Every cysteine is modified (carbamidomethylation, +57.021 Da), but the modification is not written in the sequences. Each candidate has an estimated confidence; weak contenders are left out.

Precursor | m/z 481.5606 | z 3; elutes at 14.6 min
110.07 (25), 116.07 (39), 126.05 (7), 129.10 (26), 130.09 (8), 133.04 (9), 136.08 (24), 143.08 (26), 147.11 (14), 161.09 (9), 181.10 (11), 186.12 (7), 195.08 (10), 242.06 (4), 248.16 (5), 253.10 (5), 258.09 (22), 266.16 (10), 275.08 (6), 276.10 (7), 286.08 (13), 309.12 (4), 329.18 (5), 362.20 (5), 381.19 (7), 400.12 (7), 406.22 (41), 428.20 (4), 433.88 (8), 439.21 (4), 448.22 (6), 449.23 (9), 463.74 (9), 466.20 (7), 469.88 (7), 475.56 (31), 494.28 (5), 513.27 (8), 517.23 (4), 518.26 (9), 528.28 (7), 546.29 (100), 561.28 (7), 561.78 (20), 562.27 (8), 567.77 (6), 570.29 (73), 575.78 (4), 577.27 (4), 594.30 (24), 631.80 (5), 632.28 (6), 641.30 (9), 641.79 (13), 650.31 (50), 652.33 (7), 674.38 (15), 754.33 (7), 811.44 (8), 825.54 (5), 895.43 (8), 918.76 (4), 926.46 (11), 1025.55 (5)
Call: [Acetyl]-TCNVDHKPSNTK [99%]
Calculated monoisotopic mass: 1441.6620 Da
Error: -1.4 ppm
Share of listed intensity explained: 69%
Backbone bonds with an ion: 11 of 11
Measured neutral mass: 1441.660 Da
Peak labels:
ion	m/z
y5	546.29
y10^2+	570.29
y11^2+	650.31
y7^2+	406.22
a1	116.07
precursor-H2O^3+	475.56
y1-H2O	129.10
immonium H	110.07
y10-NH3^2+	561.78
y6	674.38
y1	147.11
b2-H2O	286.08
y11-NH3^2+	641.79
y8	926.46
internal HK	266.16
y8^2+	463.74
y4	449.23
y11-H2O^2+	641.30
immonium C(cam)	133.04
y9^2+	513.27
y7	811.44
y1-NH3	130.09
y5-H2O	528.28
internal DHK	381.19
b3-H2O	400.12
y10-H2O^2+	561.28
a2	276.10
internal NVDH	466.20
internal CN	275.08
y2	248.16
y6-NH3^2+	329.18
y3	362.20

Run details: The sample originates from Homo sapiens. Fragmentation was carried out by HCD.